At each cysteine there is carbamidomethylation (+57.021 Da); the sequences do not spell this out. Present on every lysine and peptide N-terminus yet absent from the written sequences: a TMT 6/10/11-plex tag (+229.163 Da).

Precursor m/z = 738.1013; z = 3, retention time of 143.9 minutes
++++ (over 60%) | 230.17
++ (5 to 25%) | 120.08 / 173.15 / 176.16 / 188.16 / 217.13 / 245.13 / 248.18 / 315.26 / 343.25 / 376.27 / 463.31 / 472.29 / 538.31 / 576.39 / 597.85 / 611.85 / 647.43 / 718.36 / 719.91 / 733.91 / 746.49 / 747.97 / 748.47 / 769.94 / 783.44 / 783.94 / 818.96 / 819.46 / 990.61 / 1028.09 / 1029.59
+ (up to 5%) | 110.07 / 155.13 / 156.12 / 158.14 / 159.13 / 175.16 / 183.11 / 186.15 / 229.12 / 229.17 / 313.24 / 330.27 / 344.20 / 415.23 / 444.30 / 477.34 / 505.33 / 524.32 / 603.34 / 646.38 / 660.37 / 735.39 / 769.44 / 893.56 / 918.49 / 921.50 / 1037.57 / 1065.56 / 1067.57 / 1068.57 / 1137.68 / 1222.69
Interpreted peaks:
- y1, 376.27
- y2, 463.31
- y3, 576.39
- y4, 647.43
- y5, 746.49
- y6, 893.56
- y7, 990.61
- y8, 1137.68
- y9++, 747.97
- b1, 343.25
- b2, 472.29
- b3, 603.34
- b4, 718.36
- b5++, 538.31
- b6, 1222.69
- b6++, 611.85
- b7++, 660.37
- b8++, 733.91
- b9++, 783.44
- b10++, 818.96
- a1, 315.26
- a2, 444.30
- internal FP-CO, 217.13
- internal FP, 245.13
- internal PFV, 344.20
- internal PFVA, 415.23
- internal KF-CO, 477.34
- internal KF, 505.33
- Imm-F, 120.08
- intact tag, 230.17
- y9++ iso1, 748.47
- b9++ iso1, 783.94
- b10++ iso1, 819.46
Peptide call: LEMDKFPFVALSK
Reliability: confident
Close rivals: none
Modified residues: only the fixed ones
Formula: C96[13C]12H173N18[15N]3O25S
Calculated mass: 2211.2946 Da
Precursor mass error: -5.7 ppm
Cleavages seen: 12 of 12

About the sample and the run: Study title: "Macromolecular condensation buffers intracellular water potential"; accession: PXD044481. This one is from Mus musculus. Conditions of this sample: material: primary lung fibroblasts; tmt channels: control, hypoosmotic, hyperosmotic, low temperature, high temperature (duplicates) mixed in one run. Protein cleavage by trypsin. MS/MS on Q Exactive, fragmentation by HCD.